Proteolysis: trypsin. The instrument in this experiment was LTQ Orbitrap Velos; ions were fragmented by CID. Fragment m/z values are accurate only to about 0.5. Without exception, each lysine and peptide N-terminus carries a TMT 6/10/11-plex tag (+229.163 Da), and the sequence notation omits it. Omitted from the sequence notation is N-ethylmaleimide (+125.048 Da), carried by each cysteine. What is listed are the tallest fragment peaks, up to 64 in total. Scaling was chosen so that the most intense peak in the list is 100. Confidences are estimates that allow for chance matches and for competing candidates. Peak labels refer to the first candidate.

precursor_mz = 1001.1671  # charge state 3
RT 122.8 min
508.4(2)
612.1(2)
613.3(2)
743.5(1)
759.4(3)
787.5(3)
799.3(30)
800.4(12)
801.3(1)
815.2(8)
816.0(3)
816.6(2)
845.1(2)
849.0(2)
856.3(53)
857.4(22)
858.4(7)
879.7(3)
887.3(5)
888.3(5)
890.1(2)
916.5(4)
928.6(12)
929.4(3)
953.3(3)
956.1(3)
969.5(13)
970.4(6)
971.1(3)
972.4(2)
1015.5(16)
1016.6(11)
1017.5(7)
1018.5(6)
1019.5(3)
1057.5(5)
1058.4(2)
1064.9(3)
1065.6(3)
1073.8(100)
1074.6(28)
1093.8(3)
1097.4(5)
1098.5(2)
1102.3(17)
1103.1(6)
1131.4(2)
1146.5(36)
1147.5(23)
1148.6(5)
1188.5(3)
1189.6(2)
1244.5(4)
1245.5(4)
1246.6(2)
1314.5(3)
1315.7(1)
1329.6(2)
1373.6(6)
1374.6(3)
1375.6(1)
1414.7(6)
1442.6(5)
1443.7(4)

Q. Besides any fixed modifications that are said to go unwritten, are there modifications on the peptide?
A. No, none.

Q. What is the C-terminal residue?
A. R, arginine.

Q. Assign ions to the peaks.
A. y(6) = 799.3, y(7) +G = 856.3, y(8) +I = 969.5, y(9) +Q = 1097.4, y(10) +F = 1244.5, y(11) +E = 1373.6, y(15)++ = 928.6, b(6) = 787.5, b(7) +E = 916.5, b(8) +V = 1015.5, b(9) +M = 1146.5, b(11) +PA = 1314.5, b(12) +Q = 1442.6, b(13)++ +W = 815.2, b(17)++ = 1073.8, b(18)++ +G = 1102.3, a(6) = 759.4, y(6) iso1 = 800.4, y(7) iso1 = 857.4, y(8) iso1 = 970.4, b(8) iso1 = 1016.6, y(9) iso1 = 1098.5, b(9) iso1 = 1147.5, y(10) iso1 = 1245.5, b(11) iso1 = 1315.7, y(11) iso1 = 1374.6, b(12) iso1 = 1443.7

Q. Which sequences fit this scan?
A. ITGTNAEVMPAQWEFQIGPCEGIR (prob. 99%)

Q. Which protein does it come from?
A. Glutamine synthetase (Glul, P15105), residues 190 to 213.

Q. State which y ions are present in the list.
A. y6, y7, y8, y9, y10, y11 and y15.

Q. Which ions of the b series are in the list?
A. b6, b7, b8, b9, b11, b12, b13, b17 and b18.

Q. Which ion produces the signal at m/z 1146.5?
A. The peak at m/z 1146.5 comes from b(9), that is, the first 9 residues (ITGTNAEVM), charge 1+.